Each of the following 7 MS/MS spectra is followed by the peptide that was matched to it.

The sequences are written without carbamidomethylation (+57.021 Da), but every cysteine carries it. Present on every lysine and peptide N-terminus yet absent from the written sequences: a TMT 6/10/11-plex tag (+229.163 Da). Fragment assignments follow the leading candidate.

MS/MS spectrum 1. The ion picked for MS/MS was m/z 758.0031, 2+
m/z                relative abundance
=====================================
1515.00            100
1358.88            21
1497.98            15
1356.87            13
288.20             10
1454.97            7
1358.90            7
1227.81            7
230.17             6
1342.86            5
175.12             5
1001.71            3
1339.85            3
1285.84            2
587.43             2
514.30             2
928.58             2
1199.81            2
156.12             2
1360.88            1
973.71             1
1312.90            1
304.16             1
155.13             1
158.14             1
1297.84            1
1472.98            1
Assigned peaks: [(175.12, "y(1)"), (288.20, "y(2)"), (514.30, "y(4)"), (928.58, "y(6)"), (587.43, "b(1)"), (1001.71, "b(3)"), (1227.81, "b(5)"), (973.71, "a(3)"), (1199.81, "a(5)"), (1515.00, "prec"), (230.17, "tag ion")]
Peptide call: KGKPELR
Match confidence: 90%
Mods: only the fixed ones
Molecular formula: C60[13C]12H126N15[15N]3O16
From protein: Large ribosomal subunit protein uL14 (RPL23, P62829)
Position in protein: 67-73
Residues the ladder does not order: G2-K3, P4-E5

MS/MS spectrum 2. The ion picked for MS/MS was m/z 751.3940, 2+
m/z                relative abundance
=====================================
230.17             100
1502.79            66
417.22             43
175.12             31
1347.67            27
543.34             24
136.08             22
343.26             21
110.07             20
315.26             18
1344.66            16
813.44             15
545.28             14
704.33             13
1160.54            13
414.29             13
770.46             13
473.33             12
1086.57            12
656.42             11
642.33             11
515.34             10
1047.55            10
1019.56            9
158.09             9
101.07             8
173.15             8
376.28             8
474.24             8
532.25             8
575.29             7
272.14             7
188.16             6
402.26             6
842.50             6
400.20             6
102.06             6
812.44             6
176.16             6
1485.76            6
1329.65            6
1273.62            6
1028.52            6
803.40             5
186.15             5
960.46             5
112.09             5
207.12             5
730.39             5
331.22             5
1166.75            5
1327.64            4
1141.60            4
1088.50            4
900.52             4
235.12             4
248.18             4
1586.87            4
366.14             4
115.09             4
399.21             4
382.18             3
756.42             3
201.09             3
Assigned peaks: [(175.12, "y(1)"), (417.22, "y(3)"), (532.25, "y(4)"), (1088.50, "y(9)"), (343.26, "b(1)"), (414.29, "b(2)"), (543.34, "b(3)"), (656.42, "b(4)"), (770.46, "b(5)"), (158.09, "y(1)-NH3"), (272.14, "y(2)-NH3"), (399.21, "y(3)-H2O"), (400.20, "y(3)-NH3"), (315.26, "a(1)"), (515.34, "a(3)"), (101.07, "Imm-Q"), (102.06, "Imm-E"), (112.09, "Imm-R-NH3"), (230.17, "tag ion")]
Peptide call: LAELNAEDQNR
Match confidence: 99%
Mods: only the fixed ones
Molecular formula: C59[13C]4H105N18[15N]O23
From protein: Cyclin-dependent kinase inhibitor 1C (CDKN1C, P49918)
Position in protein: 50-60
Residues the ladder does not order: A6-E7, Q9-N10

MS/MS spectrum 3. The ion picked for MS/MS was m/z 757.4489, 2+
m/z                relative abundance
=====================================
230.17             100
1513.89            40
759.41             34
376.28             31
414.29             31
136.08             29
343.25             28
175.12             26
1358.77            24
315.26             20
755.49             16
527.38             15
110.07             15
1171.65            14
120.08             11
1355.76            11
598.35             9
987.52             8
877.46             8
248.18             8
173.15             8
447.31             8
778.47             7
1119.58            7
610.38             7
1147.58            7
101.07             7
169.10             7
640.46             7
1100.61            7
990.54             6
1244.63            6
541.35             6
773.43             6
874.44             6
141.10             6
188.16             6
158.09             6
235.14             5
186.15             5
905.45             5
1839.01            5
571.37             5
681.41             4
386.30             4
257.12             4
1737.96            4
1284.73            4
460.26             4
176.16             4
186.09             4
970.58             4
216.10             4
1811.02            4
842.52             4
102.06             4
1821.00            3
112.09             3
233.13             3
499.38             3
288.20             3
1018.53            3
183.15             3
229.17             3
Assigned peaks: [(175.12, "y(1)"), (288.20, "y(2)"), (759.41, "y(7)"), (874.44, "y(8)"), (987.52, "y(9)"), (1100.61, "y(10)"), (1171.65, "y(11)"), (343.25, "b(1)"), (414.29, "b(2)"), (527.38, "b(3)"), (640.46, "b(4)"), (755.49, "b(5)"), (842.52, "b(6)"), (970.58, "b(7)"), (158.09, "y(1)-NH3"), (315.26, "a(1)"), (386.30, "a(2)"), (499.38, "a(3)"), (1513.89, "prec"), (257.12, "QAG internal"), (101.07, "Imm-Q"), (112.09, "Imm-R-NH3"), (230.17, "tag ion")]
Peptide call: LAILDSQAGQIR
Match confidence: 99%
Mods: only the fixed ones
Molecular formula: C63[13C]4H117N18[15N]O20
From protein: Pleckstrin homology-like domain family B member 1 (PHLDB1, Q86UU1)
Position in protein: 848-859
Residues the ladder does not order: A8-Q10

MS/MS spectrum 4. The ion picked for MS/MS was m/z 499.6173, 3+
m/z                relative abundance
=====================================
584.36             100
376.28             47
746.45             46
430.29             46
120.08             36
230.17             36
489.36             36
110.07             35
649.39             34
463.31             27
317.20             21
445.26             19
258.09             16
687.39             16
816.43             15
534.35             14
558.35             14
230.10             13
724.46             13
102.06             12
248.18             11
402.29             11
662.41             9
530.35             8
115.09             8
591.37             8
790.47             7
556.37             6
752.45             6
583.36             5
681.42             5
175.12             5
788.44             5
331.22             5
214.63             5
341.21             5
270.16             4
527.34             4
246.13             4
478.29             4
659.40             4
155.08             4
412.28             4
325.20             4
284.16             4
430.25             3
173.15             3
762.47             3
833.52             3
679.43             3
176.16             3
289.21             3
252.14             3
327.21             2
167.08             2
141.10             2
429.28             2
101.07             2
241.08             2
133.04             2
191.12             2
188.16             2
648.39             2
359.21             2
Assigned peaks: [(376.28, "y(1)"), (463.31, "y(2)"), (534.35, "y(3)"), (681.42, "y(4)"), (341.21, "y(4) 2+"), (331.22, "b(1)"), (445.26, "b(2)"), (558.35, "b(3)"), (687.39, "b(4)"), (816.43, "b(5)"), (530.35, "a(3)"), (659.40, "a(4)"), (788.44, "a(5)"), (102.06, "Imm-E"), (120.08, "Imm-F"), (230.17, "tag ion")]
Peptide call: TNLEEFASK
Match confidence: 99%
Mods: only the fixed ones
Molecular formula: C61[13C]8H111N13[15N]2O21
From protein: Vacuolar-sorting protein SNF8 (SNF8, Q96H20)
Position in protein: 45-53
Residues the ladder does not order: none

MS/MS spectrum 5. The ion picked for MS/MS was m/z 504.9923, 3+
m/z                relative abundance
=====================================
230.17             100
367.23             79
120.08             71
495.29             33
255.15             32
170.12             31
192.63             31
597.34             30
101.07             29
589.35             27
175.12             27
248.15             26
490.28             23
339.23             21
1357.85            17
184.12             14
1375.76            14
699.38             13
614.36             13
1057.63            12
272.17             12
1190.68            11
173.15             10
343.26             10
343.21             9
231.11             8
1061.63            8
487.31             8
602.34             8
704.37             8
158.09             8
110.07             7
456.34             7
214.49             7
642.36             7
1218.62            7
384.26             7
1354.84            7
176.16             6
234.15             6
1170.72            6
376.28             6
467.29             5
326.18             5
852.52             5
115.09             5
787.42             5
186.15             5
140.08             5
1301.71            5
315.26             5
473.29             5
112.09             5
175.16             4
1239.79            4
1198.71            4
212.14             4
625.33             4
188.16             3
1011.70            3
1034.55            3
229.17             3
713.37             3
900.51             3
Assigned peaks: [(175.12, "y(1)"), (1057.63, "y(7)"), (1170.72, "y(8)"), (343.26, "b(1)"), (456.34, "b(2)"), (1011.70, "b(5)"), (1239.79, "b(7)"), (158.09, "y(1)-NH3"), (315.26, "a(1)"), (112.09, "Imm-R-NH3"), (230.17, "tag ion")]
Peptide call: LLPTKNNVR
Match confidence: 90%
Mods: only the fixed ones
Molecular formula: C62[13C]8H123N17[15N]2O17
From protein: Nucleolar protein 6 (NOL6, Q9H6R4)
Position in protein: 267-275
Residues the ladder does not order: P3-K5

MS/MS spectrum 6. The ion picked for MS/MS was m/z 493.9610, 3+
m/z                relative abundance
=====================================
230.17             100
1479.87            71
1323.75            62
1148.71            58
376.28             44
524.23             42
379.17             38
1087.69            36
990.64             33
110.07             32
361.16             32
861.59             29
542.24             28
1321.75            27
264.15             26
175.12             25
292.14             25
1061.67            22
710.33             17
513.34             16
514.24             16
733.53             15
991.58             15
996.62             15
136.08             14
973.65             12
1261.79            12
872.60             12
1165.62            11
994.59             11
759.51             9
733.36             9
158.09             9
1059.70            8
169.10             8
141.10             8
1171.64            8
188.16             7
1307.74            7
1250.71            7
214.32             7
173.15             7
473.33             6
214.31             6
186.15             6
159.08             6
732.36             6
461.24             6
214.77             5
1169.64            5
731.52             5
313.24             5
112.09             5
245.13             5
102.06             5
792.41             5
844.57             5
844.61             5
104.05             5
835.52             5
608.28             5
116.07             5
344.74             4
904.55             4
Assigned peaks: [(175.12, "y(1)"), (608.28, "y(5)"), (792.41, "y(7)"), (344.74, "b(2) 2+"), (759.51, "b(3)"), (872.60, "b(4)"), (973.65, "b(5)"), (1087.69, "b(6)"), (158.09, "y(1)-NH3"), (245.13, "y(2)-NH3"), (731.52, "a(3)"), (844.61, "a(4)"), (1059.70, "a(6)"), (1479.87, "prec"), (104.05, "Imm-M"), (112.09, "Imm-R-NH3"), (230.17, "tag ion")]
Peptide call: TKALTNMSR
Match confidence: 90%
Mods: only the fixed ones
Molecular formula: C57[13C]8H116N16[15N]2O18S
From protein: Polymerase delta-interacting protein 3 (POLDIP3, Q9BY77)
Position in protein: 247-255
Residues the ladder does not order: T1-K2, M7-S8

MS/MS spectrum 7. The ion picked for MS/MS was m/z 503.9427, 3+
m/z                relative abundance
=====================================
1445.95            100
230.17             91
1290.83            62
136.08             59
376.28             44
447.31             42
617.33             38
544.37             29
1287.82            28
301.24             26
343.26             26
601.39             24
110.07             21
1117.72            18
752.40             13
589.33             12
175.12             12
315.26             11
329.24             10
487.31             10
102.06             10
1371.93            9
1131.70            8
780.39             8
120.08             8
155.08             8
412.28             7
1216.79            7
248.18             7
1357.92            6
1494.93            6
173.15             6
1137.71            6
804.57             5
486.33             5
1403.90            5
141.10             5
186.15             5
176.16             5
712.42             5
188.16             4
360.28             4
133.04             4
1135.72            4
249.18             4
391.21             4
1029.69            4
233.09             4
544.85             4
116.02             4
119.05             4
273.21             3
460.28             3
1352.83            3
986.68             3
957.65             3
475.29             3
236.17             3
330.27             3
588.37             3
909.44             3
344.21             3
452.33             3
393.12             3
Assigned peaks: [(376.28, "y(1)"), (447.31, "y(2)"), (544.37, "y(3)"), (601.39, "y(4)"), (343.26, "b(1)"), (617.33, "b(3)"), (780.39, "b(4)"), (909.44, "b(5)"), (712.42, "y(5)-H2O"), (315.26, "a(1)"), (475.29, "a(2)"), (589.33, "a(3)"), (752.40, "a(4)"), (102.06, "Imm-E"), (133.04, "Imm-C(cam)"), (136.08, "Imm-Y"), (230.17, "tag ion")]
Peptide call: ICNYEGPAK
Match confidence: 99%
Mods: only the fixed ones
Molecular formula: C61[13C]8H110N14[15N]2O19S
From protein: Nuclear factor NF-kappa-B p100 subunit (NFKB2, Q00653)
Position in protein: 82-90
Residues the ladder does not order: C2-N3

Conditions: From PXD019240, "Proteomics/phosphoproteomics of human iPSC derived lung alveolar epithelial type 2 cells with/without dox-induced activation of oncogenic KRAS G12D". Species: Homo sapiens. Proteins were digested with trypsin. The experiment used Q Exactive HF-X as its mass spectrometer. Fragments with a clear isotope pattern were recalculated as singly charged ions.